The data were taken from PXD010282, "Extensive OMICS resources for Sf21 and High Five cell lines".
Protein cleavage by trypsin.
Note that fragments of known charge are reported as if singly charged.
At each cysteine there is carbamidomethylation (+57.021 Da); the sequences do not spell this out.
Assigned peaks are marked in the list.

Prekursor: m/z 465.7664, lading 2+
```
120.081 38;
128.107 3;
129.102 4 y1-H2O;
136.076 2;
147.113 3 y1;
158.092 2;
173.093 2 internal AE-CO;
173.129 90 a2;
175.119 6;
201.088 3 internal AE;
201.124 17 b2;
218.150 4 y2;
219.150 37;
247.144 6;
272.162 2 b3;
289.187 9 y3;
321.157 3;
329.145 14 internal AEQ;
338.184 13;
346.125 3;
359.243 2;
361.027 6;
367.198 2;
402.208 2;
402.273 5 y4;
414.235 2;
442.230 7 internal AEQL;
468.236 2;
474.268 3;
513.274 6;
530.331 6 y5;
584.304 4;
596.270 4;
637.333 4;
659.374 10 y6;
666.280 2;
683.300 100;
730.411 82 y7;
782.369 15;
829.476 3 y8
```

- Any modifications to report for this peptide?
  Nope.

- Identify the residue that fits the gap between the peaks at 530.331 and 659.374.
  The spacing comes out at 129.043. That corresponds to glutamate (E), residue mass 129.043.

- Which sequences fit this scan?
  TVAEQLAAK
Est. probability: 0.99

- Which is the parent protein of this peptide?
  Probable ATP-dependent RNA helicase DDX46 (LOC118271814, A0A9R0D888, Spodoptera frugiperda), residues 897 to 905 (shared; other genes: 2).